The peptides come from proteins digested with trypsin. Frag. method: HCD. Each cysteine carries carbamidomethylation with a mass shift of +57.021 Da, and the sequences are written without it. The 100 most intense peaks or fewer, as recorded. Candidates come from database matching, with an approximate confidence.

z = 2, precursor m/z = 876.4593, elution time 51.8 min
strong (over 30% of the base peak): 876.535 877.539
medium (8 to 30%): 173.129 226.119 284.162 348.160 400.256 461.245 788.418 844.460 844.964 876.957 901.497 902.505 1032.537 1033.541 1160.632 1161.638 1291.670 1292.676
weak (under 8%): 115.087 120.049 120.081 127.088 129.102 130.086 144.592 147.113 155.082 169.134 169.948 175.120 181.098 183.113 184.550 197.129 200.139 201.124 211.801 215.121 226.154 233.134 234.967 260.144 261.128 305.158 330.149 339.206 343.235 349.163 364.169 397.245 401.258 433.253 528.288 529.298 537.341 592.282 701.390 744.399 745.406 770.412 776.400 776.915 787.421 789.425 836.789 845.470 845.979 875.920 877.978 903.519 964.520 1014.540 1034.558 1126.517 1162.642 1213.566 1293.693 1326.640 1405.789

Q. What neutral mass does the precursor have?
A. 1750.904 Da, the result of (m/z minus 1.00728) times 2.

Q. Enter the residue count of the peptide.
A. A total of 16 residues.

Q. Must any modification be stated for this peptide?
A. Yes. On the peptide: oxidation on M3.

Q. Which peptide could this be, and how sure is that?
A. SLM[Oxidation]IMKMISATEGPVK
Match confidence: 99%

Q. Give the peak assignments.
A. 127.088 [internal-GP-CO]; 129.102 [y(1)-H2O]; 130.086 [y(1)-NH3]; 147.113 [y(1)]; 155.082 [internal-GP]; 169.134 [internal-PV-CO]; 173.129 [a(2)]; 183.113 [b(2)-H2O]; 197.129 [internal-PV]; 201.124 [b(2)]; 233.134 [internal-LM[Oxidation]-CO]; 260.144 [internal-MK]; 261.128 [internal-LM[Oxidation]]; 284.162 [b(3)-CH4SO]; 330.149 [b(3)-H2O]; 343.235 [y(3)]; 348.160 [b(3)]; 349.163 [b(3) isotope]; 397.245 [b(4)-CH4SO]; 400.256 [y(4)]; 401.258 [y(4) isotope]; 461.245 [b(4)]; 528.288 [b(5)-CH4SO]; 529.298 [y(5)]; 592.282 [b(5)]; 701.390 [y(7)]; 744.399 [y(14)-CH4SO++]; 770.412 [y(8)-H2O]; 776.400 [y(14)++]; 787.421 [b(7)-CH4SO]; 788.418 [y(8)]; 789.425 [y(8) isotope]; 844.460 [parent-CH4SO++]; 844.964 [parent-CH4SO++ isotope]; 845.470 [parent-CH4SO++ 2nd isotope]; 845.979 [parent-CH4SO++ 3rd isotope]; 901.497 [y(9)]; 902.505 [y(9) isotope]; 1014.540 [y(10)-H2O]; 1032.537 [y(10)]; 1033.541 [y(10) isotope]; 1160.632 [y(11)]; 1161.638 [y(11) isotope]; 1162.642 [y(11) 2nd isotope]; 1291.670 [y(12)]; 1292.676 [y(12) isotope]

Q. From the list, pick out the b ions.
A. b2, b3, b4 and b5.

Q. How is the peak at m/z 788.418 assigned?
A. That's y(8) at m/z 788.418, in other words the last 8 residues (SATEGPVK), charge 1+.

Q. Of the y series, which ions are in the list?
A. y1, y3, y4, y5, y7, y8, y9, y10, y11, y12 and y14.

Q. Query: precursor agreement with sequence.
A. Theoretical m/z = 876.4588, thus error = +0.5 ppm.